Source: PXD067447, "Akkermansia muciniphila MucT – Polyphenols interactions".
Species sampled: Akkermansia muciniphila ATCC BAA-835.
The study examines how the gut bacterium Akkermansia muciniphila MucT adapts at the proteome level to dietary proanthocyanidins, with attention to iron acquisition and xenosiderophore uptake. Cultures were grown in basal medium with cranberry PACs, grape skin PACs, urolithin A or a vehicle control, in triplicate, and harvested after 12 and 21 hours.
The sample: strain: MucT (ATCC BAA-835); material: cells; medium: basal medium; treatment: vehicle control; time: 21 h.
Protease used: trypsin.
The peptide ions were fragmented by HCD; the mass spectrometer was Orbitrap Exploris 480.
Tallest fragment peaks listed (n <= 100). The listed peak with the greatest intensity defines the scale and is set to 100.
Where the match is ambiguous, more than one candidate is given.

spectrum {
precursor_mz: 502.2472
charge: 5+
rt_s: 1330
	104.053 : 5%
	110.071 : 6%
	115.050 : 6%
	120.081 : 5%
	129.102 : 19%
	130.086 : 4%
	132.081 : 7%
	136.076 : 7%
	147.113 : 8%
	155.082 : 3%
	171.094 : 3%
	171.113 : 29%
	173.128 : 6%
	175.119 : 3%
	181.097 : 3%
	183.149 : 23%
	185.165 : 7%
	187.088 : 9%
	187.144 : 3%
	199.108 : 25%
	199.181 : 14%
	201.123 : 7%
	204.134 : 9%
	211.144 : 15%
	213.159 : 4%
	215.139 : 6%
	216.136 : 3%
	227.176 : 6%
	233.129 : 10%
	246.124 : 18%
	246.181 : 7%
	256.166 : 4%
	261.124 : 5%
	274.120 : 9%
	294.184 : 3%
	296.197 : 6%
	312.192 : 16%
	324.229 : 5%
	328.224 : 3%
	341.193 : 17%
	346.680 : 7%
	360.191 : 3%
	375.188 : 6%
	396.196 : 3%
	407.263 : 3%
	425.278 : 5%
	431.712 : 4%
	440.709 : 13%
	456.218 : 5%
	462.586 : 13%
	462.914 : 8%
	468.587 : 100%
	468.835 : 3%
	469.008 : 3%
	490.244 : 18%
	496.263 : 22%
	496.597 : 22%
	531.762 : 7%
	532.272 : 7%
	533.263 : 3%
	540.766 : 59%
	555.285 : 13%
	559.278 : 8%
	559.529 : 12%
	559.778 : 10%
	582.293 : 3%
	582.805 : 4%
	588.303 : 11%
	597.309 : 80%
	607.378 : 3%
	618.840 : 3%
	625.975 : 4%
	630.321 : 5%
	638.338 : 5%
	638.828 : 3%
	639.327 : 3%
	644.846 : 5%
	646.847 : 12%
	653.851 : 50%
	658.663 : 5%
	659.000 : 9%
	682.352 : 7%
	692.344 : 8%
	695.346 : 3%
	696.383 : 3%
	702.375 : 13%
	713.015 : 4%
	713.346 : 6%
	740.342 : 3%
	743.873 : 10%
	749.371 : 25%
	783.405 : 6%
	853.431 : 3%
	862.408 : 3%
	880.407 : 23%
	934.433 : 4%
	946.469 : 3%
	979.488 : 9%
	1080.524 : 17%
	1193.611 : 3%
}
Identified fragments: imm M = 104.053 | imm Y = 136.076 | y1 = 175.119 | y4^3 = 199.108 | a2 = 246.124 | b2 = 274.120 | b9^2 = 559.778 | y16^3 = 658.663 | y16^3 isotope = 659.000 | y5 = 682.352 | y11^2 = 695.346 | y17^3 = 713.015 | y17^3 isotope = 713.346 | y12^2 = 743.873 | y6 = 783.405 | y7 = 946.469
Top hit: SWPYVMKEPSNKNYTSYKER
Estimated confidence: 0.90
Modified residues: none | Elemental formula: C113H167N29O34S | Calculated mass: 2506.1951 Da | Precursor error: +1.8 ppm | Protein match: beta-galactosidase (Amuc_0824, B2UQC2) | Protein positions: 138-157 | Species: Akkermansia muciniphila | Residues whose order the peaks leave open: S1-W2, V5-E8, S10-N13, Y17-E19
Probable second peptide in the scan: TPIITVMGHVDHGK [z=3] - y1 = 147.113 | y2 = 204.134 | b3 = 312.192 | y3 = 341.193 | b4 = 425.278 | y7 = 749.371 | y8 = 880.407 | y9 = 979.488 | y10 = 1080.524 | y11 = 1193.611